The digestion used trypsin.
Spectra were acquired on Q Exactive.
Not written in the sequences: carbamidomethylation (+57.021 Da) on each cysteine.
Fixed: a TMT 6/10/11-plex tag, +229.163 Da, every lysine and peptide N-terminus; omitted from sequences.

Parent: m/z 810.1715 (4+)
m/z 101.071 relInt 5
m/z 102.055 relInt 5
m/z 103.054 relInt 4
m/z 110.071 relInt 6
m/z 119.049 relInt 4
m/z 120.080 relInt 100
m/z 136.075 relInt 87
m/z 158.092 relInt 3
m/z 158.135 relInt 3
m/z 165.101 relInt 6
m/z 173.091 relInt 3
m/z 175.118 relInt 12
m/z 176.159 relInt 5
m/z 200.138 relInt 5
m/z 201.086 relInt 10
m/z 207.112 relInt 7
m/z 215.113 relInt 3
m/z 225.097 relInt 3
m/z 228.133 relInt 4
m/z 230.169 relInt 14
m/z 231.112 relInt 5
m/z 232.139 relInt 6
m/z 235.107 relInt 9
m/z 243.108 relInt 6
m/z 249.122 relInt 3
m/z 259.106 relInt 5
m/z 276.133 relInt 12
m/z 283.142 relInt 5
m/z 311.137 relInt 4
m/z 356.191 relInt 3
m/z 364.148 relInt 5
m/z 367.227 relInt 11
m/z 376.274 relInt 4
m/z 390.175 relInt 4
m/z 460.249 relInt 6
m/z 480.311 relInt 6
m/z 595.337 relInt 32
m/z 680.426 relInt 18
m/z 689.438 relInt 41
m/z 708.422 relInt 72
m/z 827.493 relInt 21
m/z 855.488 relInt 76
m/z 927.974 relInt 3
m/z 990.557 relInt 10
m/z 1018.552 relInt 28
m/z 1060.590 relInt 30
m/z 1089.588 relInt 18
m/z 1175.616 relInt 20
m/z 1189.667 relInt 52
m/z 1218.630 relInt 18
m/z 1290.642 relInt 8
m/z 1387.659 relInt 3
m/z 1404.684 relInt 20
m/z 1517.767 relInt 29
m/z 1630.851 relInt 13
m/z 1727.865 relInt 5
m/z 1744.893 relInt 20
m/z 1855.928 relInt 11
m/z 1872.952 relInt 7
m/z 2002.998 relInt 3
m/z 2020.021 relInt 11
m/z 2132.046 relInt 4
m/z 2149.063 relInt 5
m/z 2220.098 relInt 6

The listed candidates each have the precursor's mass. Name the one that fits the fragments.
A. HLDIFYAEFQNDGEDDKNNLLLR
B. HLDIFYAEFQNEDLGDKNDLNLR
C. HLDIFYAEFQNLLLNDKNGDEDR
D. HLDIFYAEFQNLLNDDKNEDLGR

D

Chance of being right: 0.99
Identified fragments: {"y1+": 175.12, "y2+": 232.14, "y4+": 460.25, "y7+": 1060.59, "y8+": 1175.62, "y9+": 1290.64, "y10+": 1404.68, "y11+": 1517.77, "y12+": 1630.85, "y13+": 1744.89, "y14+": 1872.95, "y15+": 2020.02, "y16+": 2149.06, "y17+": 2220.10, "b1+": 367.23, "b2+": 480.31, "b3+": 595.34, "b4+": 708.42, "b5+": 855.49, "b6+": 1018.55, "b7+": 1089.59, "b8+": 1218.63, "y1-NH3+": 158.09, "y2-NH3+": 215.11, "y10-NH3+": 1387.66, "y13-NH3+": 1727.87, "y14-NH3+": 1855.93, "y14-H2O++": 927.97, "y15-NH3+": 2003.00, "y16-NH3+": 2132.05, "a4+": 680.43, "a5+": 827.49, "a6+": 990.56, "AE-CO internal": 173.09, "NL-CO internal": 200.14, "AE internal": 201.09, "YA-CO internal": 207.11, "NL internal": 228.13, "YA internal": 235.11, "QN internal": 243.11, "FQ internal": 276.13, "FY-CO internal": 283.14, "FY internal": 311.14, "QNL internal": 356.19, "YAE internal": 364.15, "FQN internal": 390.18, "immonium Q": 101.07, "immonium E": 102.06, "immonium H": 110.07, "immonium F": 120.08, "immonium Y": 136.08, "tag ion": 230.17}